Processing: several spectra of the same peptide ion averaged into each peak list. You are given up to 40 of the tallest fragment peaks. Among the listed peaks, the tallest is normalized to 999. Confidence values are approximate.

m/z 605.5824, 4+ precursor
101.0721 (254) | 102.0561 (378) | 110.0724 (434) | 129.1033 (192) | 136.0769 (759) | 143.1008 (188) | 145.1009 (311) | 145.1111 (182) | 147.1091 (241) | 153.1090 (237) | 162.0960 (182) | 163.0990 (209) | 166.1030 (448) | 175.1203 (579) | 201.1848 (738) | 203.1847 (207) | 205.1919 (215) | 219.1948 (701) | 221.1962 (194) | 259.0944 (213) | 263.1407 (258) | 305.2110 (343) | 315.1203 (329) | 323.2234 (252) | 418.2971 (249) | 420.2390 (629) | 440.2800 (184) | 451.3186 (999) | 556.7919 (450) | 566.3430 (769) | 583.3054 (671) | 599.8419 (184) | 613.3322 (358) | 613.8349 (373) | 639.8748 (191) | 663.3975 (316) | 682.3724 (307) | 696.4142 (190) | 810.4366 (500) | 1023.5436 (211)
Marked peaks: y1 +K(itraq8) 451.3186 | y2 +D 566.3430 | b1 +(itraq8)-D 420.2390 | b2 +Y 583.3054 | b3 +V 682.3724 | b5 +AG 810.4366 | b7 +VN 1023.5436 | imm Q 101.0721 | imm Y 136.0769 | intact tag 305.2110
Candidate: (itraq8)-DYVAGVNFLLSNQQDK(itraq8)
How sure: 0.90
Modifications: an iTRAQ 8-plex tag on the N-terminus and an iTRAQ 8-plex tag on K16
Chemical formula: C94[13C]14H171N27[15N]2O33
Matched intensity: 37%
Bond coverage: 7 of 15
Order taken from the database: A4-G5, V6-N7, F8-Q14

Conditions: Species sampled: Escherichia coli. MS/MS fragmentation: HCD.